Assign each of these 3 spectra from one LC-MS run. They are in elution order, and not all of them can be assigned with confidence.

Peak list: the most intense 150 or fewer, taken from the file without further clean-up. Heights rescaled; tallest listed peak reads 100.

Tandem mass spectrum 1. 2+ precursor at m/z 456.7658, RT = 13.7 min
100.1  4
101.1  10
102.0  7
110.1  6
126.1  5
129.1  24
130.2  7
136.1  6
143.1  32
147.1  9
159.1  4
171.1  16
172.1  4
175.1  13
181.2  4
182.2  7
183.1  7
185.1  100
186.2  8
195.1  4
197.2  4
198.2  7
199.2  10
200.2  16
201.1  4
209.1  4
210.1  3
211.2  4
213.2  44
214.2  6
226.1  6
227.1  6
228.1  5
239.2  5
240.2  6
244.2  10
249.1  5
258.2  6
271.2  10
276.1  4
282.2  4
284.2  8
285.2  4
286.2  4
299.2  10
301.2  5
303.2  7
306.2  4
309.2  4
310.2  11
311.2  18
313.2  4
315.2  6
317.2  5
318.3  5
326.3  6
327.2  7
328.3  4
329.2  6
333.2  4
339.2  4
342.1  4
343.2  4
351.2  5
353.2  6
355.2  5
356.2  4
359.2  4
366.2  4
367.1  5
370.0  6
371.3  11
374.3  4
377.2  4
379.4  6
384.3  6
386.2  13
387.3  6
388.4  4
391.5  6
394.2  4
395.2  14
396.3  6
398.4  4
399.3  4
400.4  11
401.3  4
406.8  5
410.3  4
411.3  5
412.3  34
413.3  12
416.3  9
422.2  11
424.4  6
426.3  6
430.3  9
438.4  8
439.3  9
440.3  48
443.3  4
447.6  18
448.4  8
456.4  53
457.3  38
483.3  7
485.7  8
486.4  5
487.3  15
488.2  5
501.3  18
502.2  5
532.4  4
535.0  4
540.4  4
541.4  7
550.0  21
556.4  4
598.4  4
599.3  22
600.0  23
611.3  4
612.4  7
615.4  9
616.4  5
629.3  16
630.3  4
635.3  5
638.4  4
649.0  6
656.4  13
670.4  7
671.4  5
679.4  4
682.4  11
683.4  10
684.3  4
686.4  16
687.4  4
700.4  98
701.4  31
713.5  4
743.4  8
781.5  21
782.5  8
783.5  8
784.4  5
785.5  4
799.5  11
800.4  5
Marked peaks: nothing assigned
ID: unknown

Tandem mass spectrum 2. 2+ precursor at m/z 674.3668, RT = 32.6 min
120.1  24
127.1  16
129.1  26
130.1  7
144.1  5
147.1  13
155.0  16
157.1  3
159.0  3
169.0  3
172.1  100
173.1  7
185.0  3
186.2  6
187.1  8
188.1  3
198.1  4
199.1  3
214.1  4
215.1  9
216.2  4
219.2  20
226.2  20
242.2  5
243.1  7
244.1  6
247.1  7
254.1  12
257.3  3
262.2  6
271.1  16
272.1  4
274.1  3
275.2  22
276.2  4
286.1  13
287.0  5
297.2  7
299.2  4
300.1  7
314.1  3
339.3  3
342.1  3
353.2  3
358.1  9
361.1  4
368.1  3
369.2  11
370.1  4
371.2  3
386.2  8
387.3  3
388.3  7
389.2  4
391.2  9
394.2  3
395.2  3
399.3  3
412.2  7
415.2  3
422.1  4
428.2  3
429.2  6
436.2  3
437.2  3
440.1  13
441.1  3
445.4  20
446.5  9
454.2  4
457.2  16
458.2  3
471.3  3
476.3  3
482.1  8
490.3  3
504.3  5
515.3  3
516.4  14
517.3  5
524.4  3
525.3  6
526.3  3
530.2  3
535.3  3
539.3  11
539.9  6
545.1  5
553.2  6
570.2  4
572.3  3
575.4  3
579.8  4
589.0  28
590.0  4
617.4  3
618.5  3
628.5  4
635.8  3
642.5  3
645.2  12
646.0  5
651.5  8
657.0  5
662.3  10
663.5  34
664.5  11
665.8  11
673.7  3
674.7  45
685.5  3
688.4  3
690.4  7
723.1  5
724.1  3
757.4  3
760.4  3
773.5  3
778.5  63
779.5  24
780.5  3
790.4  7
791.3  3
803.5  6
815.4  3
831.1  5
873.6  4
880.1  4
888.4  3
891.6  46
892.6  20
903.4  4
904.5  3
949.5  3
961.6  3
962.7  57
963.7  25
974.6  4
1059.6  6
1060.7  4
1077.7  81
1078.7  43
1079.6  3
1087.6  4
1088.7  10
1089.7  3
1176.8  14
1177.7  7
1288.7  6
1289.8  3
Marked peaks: y1 +K = 147.1, y2 +K = 275.2, y8 = 949.5, b2 +VD = 215.1, b3 +A = 286.1, b4 +I = 399.3, y1-H2O = 129.1, y3-NH3 = 386.2, a2 = 187.1, F immonium = 120.1
ID: VDAIGIFDNQKK
Confidence: 65%
Competing matches: none in contention

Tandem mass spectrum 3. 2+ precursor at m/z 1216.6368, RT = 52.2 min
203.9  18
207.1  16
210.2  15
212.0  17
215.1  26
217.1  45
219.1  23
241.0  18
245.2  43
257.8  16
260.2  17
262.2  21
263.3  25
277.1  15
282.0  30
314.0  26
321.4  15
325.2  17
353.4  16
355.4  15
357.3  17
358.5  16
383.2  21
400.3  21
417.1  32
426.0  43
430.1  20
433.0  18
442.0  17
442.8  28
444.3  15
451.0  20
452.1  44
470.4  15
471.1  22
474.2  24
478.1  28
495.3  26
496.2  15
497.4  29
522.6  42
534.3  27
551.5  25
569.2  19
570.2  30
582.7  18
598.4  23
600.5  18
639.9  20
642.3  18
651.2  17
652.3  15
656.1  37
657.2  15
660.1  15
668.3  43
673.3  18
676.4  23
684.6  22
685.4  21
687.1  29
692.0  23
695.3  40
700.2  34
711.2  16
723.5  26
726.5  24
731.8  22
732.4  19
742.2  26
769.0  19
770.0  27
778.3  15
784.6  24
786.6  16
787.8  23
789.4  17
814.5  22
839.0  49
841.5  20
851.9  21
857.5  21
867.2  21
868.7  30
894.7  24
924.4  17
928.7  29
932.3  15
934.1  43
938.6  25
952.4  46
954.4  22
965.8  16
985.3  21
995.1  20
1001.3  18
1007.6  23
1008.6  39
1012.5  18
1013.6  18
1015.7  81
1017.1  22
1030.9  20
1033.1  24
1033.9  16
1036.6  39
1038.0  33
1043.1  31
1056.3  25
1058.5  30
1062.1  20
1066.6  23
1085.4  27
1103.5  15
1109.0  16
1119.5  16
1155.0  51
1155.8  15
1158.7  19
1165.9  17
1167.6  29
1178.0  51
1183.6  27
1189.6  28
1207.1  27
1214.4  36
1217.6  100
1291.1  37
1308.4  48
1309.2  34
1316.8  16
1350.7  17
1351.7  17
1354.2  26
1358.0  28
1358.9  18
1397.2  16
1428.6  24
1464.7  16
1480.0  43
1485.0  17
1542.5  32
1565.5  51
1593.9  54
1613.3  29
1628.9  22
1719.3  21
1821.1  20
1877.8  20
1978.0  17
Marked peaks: nothing assigned
ID: unidentified

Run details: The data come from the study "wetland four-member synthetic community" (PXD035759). For digestion, trypsin was used. Mass spectrometer: LTQ Orbitrap Elite. Fragmentation method: HCD. Fragment masses are of low resolution, good to about 0.5 m/z.